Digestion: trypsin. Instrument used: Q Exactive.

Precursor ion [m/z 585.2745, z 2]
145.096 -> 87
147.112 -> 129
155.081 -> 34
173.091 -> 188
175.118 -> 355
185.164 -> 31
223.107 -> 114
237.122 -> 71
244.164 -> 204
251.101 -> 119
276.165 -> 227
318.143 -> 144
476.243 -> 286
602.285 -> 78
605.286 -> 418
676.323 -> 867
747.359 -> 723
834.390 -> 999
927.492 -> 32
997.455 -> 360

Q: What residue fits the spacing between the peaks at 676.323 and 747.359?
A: The residue matching the gap of 71.036 is alanine (A), residue mass 71.037.

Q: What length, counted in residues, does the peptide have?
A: Residue count: 11.

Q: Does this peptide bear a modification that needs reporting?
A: Yes. Modification(s): deamidation on Q9.

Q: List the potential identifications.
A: ATYSAAEAQ[+0.9840]TR
Reliability: 0.98

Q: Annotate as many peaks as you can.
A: 834.390 -> y8; 676.323 -> y6; 747.359 -> y7; 605.286 -> y5; 997.455 -> y9; 175.118 -> y1; 476.243 -> y4; 276.165 -> y2; 173.091 -> b2; 318.143 -> b3-18; 251.101 -> internal-YS; 223.107 -> internal-YS-28; 145.096 -> a2; 155.081 -> b2-18

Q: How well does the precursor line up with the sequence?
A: The theoretical value, m/z 585.2753, yields a relative error of -1.4 ppm.